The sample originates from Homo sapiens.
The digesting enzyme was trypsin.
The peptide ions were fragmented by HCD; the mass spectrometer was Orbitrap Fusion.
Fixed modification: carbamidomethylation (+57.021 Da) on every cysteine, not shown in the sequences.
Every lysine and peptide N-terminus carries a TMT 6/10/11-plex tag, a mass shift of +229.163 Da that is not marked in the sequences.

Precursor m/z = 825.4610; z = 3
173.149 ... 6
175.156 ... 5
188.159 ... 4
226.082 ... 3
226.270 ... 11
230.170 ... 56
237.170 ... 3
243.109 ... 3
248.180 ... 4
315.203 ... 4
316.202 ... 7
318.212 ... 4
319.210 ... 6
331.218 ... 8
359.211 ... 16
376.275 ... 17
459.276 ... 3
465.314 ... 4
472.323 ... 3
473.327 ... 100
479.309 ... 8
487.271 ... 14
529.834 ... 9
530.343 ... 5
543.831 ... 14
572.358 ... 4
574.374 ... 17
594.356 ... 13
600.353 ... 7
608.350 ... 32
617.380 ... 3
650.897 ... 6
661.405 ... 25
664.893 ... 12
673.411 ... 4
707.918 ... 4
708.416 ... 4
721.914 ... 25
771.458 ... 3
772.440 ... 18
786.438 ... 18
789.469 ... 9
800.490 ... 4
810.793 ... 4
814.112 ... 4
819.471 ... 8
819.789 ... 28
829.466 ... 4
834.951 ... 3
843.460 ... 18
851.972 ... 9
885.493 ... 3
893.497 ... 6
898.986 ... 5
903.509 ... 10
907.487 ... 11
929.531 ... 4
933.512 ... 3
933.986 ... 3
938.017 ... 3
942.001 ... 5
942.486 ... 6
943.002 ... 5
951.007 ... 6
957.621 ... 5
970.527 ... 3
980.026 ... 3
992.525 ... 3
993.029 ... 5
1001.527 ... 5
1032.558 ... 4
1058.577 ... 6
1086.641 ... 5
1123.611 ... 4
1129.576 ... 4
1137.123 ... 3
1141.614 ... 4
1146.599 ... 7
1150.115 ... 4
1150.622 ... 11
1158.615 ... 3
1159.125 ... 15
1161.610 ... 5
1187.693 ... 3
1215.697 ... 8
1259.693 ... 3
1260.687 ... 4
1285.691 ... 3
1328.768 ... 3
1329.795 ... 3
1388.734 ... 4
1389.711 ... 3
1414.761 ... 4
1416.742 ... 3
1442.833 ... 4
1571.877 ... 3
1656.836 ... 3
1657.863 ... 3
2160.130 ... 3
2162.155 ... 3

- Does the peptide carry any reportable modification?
  None to report.

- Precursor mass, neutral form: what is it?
  With 1.00728 as the proton mass, (m/z − 1.00728) × 3 = 2473.361 Da.

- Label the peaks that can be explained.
  - 376.275: y1
- 473.327: y2
- 237.170: y2^2
- 574.374: y3
- 661.405: y4
- 789.469: y5
- 903.509: y6
- 1032.558: y7
- 1146.599: y8
- 1259.693: y9
- 1388.734: y10
- 938.017: y12^2
- 1058.577: y14^2
- 359.211: b1
- 487.271: b2
- 600.353: b3
- 957.621: b4
- 479.309: b4^2
- 1086.641: b5
- 543.831: b5^2
- 1215.697: b6
- 608.350: b6^2
- 1328.768: b7
- 664.893: b7^2
- 1442.833: b8
- 721.914: b8^2
- 1571.877: b9
- 786.438: b9^2
- 843.460: b10^2
- 907.487: b11^2
- 951.007: b12^2
- 1001.527: b13^2
- 771.458: y5-18
- 772.440: y5-17
- 885.493: y6-18
- 1129.576: y8-17
- 834.951: b10-17^2
- 898.986: b11-17^2
- 942.001: b12-18^2
- 942.486: b12-17^2
- 992.525: b13-18^2
- 993.029: b13-17^2
- 331.218: a1
- 459.276: a2
- 572.358: a3
- 819.471: parent-18^3
- 819.789: parent-17^3
- 243.109: int(NQ)
- 230.170: intact tag
- 1260.687: y9+i

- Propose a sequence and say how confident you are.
  EQLKEELNENQSTPK
Estimated confidence: 0.99
Next best: none close

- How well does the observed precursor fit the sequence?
  Calculated m/z 825.4617 implies an error of -0.8 ppm.

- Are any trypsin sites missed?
  1 missed, following K4.

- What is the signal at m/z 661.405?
  The annotation at m/z 661.405 is y4, which stands for the last 4 residues (STPK), charge 1+.

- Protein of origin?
  Serine/threonine-protein kinase TAO1 (TAOK1, Q7L7X3), residues 564 to 578.